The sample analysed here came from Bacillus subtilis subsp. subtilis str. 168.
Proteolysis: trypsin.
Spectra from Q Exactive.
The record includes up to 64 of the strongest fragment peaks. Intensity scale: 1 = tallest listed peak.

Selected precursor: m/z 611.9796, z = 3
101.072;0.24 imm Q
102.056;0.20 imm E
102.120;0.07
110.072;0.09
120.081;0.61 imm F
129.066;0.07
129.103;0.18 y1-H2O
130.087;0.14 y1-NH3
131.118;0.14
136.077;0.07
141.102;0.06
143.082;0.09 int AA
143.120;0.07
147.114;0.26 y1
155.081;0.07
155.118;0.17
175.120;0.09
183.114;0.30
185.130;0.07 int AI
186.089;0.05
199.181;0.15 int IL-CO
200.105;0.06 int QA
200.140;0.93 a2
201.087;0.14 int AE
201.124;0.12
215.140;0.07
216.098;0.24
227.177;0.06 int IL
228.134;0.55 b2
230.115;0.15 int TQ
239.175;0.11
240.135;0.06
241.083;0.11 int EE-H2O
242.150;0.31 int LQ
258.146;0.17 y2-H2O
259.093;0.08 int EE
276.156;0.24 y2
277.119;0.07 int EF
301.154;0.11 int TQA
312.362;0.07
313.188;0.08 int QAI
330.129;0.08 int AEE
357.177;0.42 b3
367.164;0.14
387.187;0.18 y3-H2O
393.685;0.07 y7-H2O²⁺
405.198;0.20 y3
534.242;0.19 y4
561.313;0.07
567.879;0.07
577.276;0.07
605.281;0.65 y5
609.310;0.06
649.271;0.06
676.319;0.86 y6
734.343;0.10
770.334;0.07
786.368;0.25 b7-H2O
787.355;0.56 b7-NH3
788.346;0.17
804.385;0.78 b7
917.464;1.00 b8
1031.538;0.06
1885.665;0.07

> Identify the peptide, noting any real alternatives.
1. NLEFTQAILQAAEEEK (99%)

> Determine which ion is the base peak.
The peak at m/z 917.464 comes from b8, that is, the first 8 residues (NLEFTQAI), charge 1+.

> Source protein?
Probable fructose-bisphosphate aldolase (fbaA, P13243), residues 27 to 42.